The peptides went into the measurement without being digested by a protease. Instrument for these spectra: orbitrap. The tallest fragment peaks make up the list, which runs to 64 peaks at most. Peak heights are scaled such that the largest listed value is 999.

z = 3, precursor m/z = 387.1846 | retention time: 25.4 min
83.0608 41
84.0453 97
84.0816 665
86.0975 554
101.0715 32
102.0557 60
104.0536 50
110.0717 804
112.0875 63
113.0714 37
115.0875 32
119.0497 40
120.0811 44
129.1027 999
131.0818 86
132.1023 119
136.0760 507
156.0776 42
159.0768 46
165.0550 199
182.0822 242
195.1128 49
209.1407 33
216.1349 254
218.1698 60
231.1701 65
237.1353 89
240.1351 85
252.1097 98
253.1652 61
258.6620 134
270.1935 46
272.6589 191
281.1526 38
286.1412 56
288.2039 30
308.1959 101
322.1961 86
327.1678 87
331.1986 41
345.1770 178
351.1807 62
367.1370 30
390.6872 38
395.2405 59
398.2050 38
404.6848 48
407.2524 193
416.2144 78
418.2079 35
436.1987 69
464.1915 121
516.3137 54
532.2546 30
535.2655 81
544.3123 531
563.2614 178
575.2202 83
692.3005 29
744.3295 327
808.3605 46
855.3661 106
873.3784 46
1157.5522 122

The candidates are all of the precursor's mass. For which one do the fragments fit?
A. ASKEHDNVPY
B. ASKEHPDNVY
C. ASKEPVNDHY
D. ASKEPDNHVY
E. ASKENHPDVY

The peptide is ASKEPDNHVY (D). Series b and y, matched ions: 5 for A, 6 for B, 5 for C, 8 for D and 6 for E.

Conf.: confident
Ions assigned: 182.0822 -> y_1 +Y | 281.1526 -> y_2 +V | 418.2079 -> y_3 +H | 532.2546 -> y_4 +N | 744.3295 -> y_6 +PD | 873.3784 -> y_7 +E | 159.0768 -> b_2 +AS | 416.2144 -> b_4 +KE | 855.3661 -> y_7-H2O | 398.2050 -> b_4-H2O | 131.0818 -> a_2 | 327.1678 -> int SKE-H2O | 345.1770 -> int SKE | 351.1807 -> int NHV | 367.1370 -> int DNH | 464.1915 -> int PDNH | 563.2614 -> int PDNHV | 84.0453 -> Imm-E-H2O | 84.0816 -> Imm-K-NH3 | 102.0557 -> Imm-E | 110.0717 -> Imm-H | 136.0760 -> Imm-Y